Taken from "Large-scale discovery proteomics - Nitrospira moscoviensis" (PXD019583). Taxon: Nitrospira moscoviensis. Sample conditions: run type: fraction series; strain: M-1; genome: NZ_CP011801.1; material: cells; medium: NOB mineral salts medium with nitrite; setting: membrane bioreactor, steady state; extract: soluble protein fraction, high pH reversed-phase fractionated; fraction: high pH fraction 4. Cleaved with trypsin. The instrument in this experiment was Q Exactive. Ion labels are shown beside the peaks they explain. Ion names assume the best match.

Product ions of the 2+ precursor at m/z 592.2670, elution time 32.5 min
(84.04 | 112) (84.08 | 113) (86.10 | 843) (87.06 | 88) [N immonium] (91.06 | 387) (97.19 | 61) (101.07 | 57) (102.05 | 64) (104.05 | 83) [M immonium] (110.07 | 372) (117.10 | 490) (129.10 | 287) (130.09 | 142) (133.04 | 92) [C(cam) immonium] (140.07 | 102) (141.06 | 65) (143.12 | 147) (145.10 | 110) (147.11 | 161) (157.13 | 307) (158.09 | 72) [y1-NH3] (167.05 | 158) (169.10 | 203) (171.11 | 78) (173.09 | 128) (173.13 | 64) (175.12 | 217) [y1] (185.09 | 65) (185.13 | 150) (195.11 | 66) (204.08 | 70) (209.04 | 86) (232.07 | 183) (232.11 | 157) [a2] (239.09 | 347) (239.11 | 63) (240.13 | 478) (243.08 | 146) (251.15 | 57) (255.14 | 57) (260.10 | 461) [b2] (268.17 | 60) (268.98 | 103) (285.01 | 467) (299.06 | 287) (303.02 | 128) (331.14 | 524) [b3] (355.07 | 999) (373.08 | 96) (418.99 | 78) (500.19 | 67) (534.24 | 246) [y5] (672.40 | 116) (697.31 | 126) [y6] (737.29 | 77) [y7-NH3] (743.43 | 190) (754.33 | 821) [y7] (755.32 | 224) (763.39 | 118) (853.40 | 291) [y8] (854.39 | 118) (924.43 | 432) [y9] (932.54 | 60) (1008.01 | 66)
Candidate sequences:
1) VC(+57.02)AVGYGMGNR	high
Calculated monoisotopic mass: 1182.5274 Da; Precursor error: -6.7 ppm; Matched intensity: 28%; Precursor neutral mass: 1182.519 Da; Residues whose order the peaks leave open: V1-C2, G7-N10